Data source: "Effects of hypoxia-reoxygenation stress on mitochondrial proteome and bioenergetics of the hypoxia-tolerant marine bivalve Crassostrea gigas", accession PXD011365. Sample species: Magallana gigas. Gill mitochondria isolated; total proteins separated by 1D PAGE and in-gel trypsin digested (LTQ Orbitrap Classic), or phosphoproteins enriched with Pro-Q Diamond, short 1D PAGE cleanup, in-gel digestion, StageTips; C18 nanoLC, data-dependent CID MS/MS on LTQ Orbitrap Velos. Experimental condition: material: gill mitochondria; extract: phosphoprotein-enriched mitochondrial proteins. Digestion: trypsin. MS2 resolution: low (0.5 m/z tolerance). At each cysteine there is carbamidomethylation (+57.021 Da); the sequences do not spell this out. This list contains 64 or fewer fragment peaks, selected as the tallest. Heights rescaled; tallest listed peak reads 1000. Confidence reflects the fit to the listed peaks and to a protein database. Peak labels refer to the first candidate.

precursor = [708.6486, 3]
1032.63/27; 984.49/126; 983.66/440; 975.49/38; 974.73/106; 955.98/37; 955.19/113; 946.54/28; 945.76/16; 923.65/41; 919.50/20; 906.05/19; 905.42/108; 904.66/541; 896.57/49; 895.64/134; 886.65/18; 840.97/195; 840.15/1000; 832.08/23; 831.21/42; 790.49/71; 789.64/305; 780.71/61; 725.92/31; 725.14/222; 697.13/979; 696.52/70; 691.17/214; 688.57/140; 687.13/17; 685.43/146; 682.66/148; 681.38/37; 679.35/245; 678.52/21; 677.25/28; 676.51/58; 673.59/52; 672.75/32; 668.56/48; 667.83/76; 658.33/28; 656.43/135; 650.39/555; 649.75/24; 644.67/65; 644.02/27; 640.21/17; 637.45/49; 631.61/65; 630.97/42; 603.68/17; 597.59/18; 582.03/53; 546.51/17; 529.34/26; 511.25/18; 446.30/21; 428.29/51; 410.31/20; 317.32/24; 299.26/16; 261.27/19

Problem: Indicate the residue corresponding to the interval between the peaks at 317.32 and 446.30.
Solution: The peaks are 128.98 apart, matching glutamate (E) with residue mass 129.04.

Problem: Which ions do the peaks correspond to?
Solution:
ion	m/z
b4	317.32
b5	446.30
y11^2	582.03
b7-18	658.33
y13^2	667.83
b15^2	696.52
y14^2	725.14
y15^2	789.64
y16^2	840.15
y17-18^2	895.64
y17^2	904.66
y8	919.50
y18^2	955.19
y19^2	983.66

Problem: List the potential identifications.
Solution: {"ASGTETENGDATAGENKTENK": "99%"}

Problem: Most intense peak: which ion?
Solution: m/z 840.15 is due to y16^2, that is, the last 16 residues (TENGDATAGENKTENK), charge 2+.

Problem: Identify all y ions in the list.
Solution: y8, y11, y13, y14, y15, y16, y17, y18 and y19.